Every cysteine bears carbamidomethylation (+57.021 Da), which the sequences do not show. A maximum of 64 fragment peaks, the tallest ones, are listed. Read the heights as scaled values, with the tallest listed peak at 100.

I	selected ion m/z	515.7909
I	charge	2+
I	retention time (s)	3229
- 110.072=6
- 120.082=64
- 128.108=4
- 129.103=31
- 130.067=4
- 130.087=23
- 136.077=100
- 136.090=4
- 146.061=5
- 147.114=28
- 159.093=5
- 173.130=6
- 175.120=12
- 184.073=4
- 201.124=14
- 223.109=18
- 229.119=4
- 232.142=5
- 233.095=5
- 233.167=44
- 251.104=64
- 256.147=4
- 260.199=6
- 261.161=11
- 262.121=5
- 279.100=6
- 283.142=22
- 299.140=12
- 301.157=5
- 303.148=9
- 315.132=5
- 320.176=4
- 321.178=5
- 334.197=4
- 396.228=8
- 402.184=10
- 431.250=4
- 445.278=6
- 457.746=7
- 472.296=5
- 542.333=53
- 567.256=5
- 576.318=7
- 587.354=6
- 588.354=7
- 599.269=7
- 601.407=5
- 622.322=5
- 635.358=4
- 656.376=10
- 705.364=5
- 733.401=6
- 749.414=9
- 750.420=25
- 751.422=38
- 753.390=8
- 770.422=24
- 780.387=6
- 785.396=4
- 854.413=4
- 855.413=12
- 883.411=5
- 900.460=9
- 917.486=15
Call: IFNNPGQLK (high, 99%)
Modified residues: none
Formula: C47H75N13O13
Theoretical neutral mass: 1029.5607 Da
Cleavages seen: 7 of 8
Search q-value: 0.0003
Ions assigned: immonium F (120.082), y1-H2O (129.103), y1-NH3 (130.087), y1 (147.114), a2 (233.167), y2 (260.199), b2 (261.161), internal PGQ (283.142), y6-NH3++ (320.176), internal PGQL (396.228), y4 (445.278), y5 (542.333), y6 (656.376), y7-NH3 (753.390), y7 (770.422), y8-NH3 (900.460), y8 (917.486)

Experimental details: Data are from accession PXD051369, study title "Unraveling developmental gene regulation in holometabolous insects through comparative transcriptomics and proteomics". Sample from Bombyx mori. Sample details: material: whole animal; time: egg, freshly laid (white); stage: egg. Digestion of the proteins employed trypsin. Instrument = Orbitrap Exploris 480; fragmentation = HCD.